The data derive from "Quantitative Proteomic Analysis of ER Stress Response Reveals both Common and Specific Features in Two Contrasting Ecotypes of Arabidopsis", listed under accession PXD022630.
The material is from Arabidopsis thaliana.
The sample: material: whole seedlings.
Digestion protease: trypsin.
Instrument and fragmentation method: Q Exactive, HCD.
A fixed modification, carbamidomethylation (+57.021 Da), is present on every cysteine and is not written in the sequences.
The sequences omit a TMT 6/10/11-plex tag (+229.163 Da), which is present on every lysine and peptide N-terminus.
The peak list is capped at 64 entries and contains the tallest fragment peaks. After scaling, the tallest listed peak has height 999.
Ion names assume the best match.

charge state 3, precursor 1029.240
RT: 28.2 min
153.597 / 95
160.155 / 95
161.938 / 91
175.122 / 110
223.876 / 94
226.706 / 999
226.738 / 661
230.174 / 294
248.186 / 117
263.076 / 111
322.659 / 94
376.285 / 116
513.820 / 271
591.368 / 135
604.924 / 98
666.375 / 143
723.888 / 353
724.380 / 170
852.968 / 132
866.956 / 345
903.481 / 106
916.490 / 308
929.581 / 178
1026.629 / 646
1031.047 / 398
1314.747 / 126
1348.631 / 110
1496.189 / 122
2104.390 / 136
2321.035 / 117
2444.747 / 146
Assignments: y1 376.285 | y7 929.581 | y8 1026.629 | y8 2+ 513.820 | b7 2+ 666.375 | b8 2+ 723.888 | b12 2+ 866.956 | b13 2+ 916.490 | cleaved tag 230.174 | b8 2+ M+1 724.380
Suggested sequence: LEEEEKDDGASAVLDPPAAVNTK [highly likely]
PTMs: only the fixed ones | Elemental formula: C125[13C]12H224N29[15N]3O47 | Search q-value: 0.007 | Protein: (thale cress) hypothetical protein (At1g60000, A0A178WD38) | Position in protein: 64-86 | Organism: Arabidopsis thaliana | Precursor neutral mass: 3084.698 Da